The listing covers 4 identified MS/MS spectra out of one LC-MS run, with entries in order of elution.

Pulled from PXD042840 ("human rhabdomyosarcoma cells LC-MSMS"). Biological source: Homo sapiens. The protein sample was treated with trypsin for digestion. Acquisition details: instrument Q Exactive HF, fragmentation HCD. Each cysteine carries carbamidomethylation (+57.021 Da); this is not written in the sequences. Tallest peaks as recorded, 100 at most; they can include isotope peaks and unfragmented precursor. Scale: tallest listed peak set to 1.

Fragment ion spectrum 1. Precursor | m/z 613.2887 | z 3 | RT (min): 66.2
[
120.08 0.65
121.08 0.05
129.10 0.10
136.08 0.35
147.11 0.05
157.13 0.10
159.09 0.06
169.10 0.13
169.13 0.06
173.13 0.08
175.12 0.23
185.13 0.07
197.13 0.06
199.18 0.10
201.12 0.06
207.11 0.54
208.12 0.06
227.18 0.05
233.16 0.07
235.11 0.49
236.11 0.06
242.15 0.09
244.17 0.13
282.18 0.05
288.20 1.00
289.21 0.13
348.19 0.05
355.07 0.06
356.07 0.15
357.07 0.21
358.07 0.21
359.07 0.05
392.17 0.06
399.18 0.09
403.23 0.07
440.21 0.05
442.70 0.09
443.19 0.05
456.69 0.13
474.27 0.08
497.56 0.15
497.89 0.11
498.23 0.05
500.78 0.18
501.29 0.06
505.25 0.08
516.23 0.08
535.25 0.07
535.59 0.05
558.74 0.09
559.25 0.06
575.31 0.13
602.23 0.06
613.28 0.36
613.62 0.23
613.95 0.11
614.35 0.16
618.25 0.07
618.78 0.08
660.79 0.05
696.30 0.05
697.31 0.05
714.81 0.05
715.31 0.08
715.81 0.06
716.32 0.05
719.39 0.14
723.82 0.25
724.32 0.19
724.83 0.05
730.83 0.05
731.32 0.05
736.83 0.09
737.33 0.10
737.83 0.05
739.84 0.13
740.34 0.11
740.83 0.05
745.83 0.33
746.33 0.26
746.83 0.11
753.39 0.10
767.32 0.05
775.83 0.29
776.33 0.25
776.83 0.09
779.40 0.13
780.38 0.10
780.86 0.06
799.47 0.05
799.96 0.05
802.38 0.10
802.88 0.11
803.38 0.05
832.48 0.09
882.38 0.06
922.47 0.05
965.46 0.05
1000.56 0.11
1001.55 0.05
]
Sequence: AYLPVNESFGFTADLR + a calcium ion in place of two protons (+37.947 Da) (site open) (confidence 90%)
Protein's organism: Homo sapiens | Measured neutral mass: 1836.844 Da
Explained peaks:
175.12 y1
288.20 y2
403.23 y3
474.27 y4
575.31 y5
779.40 y7
745.83 y13(2+)
497.56 y13(3+)
802.38 y14(2+)
535.25 y14(3+)
235.11 b2
348.19 b3
736.83 y13-H2O(2+)
207.11 a2
169.13 int. PV-CO
197.13 int. PV
120.08 F immonium
136.08 Y immonium
121.08 F immonium iso1
208.12 a2 iso1
236.11 b2 iso1
289.21 y2 iso1
497.89 y13(3+) iso1
498.23 y13(3+) iso2
535.59 y14(3+) iso1
737.33 y13-H2O(2+) iso1
737.83 y13-H2O(2+) iso2
746.33 y13(2+) iso1
746.83 y13(2+) iso2
802.88 y14(2+) iso1
803.38 y14(2+) iso2

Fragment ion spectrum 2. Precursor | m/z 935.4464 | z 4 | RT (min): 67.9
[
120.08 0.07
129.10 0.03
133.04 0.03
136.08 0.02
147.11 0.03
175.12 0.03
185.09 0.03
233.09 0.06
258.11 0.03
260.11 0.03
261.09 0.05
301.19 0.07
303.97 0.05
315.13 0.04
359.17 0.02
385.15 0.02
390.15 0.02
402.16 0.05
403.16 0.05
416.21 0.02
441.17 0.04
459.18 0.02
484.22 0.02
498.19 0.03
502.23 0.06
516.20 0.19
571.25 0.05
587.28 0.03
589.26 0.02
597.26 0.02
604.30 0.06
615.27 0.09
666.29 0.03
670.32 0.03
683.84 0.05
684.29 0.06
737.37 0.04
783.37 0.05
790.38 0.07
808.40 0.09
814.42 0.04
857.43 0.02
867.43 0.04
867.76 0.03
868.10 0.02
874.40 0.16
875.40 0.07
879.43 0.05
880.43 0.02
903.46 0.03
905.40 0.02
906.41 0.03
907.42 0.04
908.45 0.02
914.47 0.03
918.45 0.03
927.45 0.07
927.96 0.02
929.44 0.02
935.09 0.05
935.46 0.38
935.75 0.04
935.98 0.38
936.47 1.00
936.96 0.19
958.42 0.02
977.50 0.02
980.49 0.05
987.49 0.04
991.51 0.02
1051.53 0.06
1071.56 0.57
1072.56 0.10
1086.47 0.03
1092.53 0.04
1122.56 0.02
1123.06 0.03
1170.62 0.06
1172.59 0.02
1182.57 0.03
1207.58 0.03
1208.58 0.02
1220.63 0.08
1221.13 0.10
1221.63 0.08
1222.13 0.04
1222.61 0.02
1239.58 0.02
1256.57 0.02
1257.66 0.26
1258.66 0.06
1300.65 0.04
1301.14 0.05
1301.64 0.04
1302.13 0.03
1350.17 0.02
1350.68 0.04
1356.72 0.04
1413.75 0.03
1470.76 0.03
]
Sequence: EMFGSGTACVVCPVSDILYKGETIHIPTMEN[Deamidated]GPK (confidence 90%)
PTMs: deamidation on N31 | Protein's organism: Homo sapiens | Measured neutral mass: 3737.756 Da | Order taken from the database: E1-M2, F3-V10, P13-V14, S15-L18, Y19-H25, P27-E30, G32-P33
Explained peaks:
147.11 y1
301.19 y3
416.21 y4
874.40 y8
987.49 y9
908.45 y16(2+)
1122.56 y20(2+)
1220.63 y22(2+)
1300.65 y23(2+)
867.43 y23(3+)
1350.17 y24(2+)
261.09 b2
129.10 y1-H2O
390.15 b3-H2O
233.09 a2
120.08 F immonium
133.04 C(cam) immonium
136.08 Y immonium
867.76 y23(3+) iso1
868.10 y23(3+) iso2
875.40 y8 iso1
1123.06 y20(2+) iso1
1221.13 y22(2+) iso1
1221.63 y22(2+) iso2
1222.13 y22(2+) iso3
1301.14 y23(2+) iso1
1301.64 y23(2+) iso2
1350.68 y24(2+) iso1

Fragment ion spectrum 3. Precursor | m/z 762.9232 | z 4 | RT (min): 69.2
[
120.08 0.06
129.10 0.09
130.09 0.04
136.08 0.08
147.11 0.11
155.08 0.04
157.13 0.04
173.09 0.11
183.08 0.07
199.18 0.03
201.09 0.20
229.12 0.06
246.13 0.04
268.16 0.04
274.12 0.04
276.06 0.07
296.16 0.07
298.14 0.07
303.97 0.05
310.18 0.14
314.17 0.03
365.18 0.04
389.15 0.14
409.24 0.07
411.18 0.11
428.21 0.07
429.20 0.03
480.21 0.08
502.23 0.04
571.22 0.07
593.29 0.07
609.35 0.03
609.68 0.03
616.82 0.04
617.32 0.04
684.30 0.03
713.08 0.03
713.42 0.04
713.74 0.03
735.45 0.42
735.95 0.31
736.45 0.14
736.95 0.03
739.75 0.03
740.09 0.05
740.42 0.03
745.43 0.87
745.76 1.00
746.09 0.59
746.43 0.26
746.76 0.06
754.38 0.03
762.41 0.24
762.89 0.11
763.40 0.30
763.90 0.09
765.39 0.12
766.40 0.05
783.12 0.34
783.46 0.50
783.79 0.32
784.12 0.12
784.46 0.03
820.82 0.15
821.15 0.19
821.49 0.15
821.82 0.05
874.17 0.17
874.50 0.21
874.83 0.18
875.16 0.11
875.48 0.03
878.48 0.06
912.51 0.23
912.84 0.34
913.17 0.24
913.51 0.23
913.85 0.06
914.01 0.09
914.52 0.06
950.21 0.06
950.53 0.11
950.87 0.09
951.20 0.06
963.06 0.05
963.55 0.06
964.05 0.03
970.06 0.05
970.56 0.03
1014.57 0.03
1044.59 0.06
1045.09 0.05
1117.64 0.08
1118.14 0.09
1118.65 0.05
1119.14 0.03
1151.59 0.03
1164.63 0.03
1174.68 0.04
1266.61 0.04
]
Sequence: EALDCILPPTRPTDKPLRLPLQDVYK (confidence 98%)
PTMs: only the fixed ones | Measured neutral mass: 3047.664 Da | Order taken from the database: E1-A2, P9-T10, R11-D14, K15-D23
Explained peaks:
147.11 y1
310.18 y2
409.24 y3
735.45 y12(2+)
970.06 y16(2+)
713.08 y18(3+)
1117.64 y19(2+)
745.43 y19(3+)
783.12 y20(3+)
820.82 y21(3+)
874.17 y22(3+)
912.51 y23(3+)
950.21 y24(3+)
201.09 b2
314.17 b3
429.20 b4
129.10 y1-H2O
130.09 y1-NH3
183.08 b2-H2O
296.16 b3-H2O
411.18 b4-H2O
571.22 b5-H2O
684.30 b6-H2O
173.09 a2
229.12 int. LD
246.13 int. CI-CO
274.12 int. CI
276.06 int. DC
389.15 int. LDC
502.23 int. LDCI
136.08 Y immonium
735.95 y12(2+) iso1
736.45 y12(2+) iso2
736.95 y12(2+) iso3
745.76 y19(3+) iso1
746.09 y19(3+) iso2
746.43 y19(3+) iso3
783.46 y20(3+) iso1
783.79 y20(3+) iso2
784.12 y20(3+) iso3
821.15 y21(3+) iso1
821.49 y21(3+) iso2
821.82 y21(3+) iso3
874.50 y22(3+) iso1
874.83 y22(3+) iso2
875.16 y22(3+) iso3
912.84 y23(3+) iso1
913.17 y23(3+) iso2
913.51 y23(3+) iso3
970.56 y16(2+) iso1
1118.14 y19(2+) iso1
1118.65 y19(2+) iso2
1119.14 y19(2+) iso3

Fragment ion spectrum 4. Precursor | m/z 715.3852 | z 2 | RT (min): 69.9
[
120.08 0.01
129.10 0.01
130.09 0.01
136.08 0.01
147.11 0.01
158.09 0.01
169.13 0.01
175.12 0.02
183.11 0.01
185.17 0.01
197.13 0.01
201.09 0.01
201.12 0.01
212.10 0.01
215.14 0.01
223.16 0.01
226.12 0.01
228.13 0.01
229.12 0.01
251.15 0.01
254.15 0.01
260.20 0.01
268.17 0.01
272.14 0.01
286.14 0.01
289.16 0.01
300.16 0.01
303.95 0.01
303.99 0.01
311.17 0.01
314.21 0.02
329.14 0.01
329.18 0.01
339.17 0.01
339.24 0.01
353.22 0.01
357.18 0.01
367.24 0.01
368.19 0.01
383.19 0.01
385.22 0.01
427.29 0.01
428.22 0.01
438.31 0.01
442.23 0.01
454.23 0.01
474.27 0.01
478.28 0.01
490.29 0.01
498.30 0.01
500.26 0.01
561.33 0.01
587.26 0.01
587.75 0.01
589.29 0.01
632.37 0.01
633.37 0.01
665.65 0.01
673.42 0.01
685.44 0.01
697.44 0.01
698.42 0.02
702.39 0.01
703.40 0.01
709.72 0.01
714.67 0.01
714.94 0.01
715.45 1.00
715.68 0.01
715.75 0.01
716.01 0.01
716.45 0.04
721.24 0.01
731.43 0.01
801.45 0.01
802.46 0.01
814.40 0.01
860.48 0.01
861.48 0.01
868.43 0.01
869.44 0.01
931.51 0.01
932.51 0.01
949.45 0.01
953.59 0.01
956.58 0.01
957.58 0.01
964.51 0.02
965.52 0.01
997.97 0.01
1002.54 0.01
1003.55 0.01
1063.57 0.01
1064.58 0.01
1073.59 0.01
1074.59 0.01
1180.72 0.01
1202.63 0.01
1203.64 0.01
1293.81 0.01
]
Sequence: AGVEAAAEVAATEIK (confidence 99%)
PTMs: none | Protein's organism: Homo sapiens | Measured neutral mass: 1428.756 Da | Order taken from the database: A1-V3, T12-E13
Explained peaks:
147.11 y1
260.20 y2
490.29 y4
561.33 y5
632.37 y6
731.43 y7
860.48 y8
931.51 y9
1002.54 y10
1073.59 y11
1202.63 y12
228.13 b3
357.18 b4
428.22 b5
869.44 b10
129.10 y1-H2O
130.09 y1-NH3
339.17 b4-H2O
329.18 a4
286.14 int. GVE
300.16 int. VEA
633.37 y6 iso1
861.48 y8 iso1
932.51 y9 iso1
1003.55 y10 iso1
1074.59 y11 iso1
1203.64 y12 iso1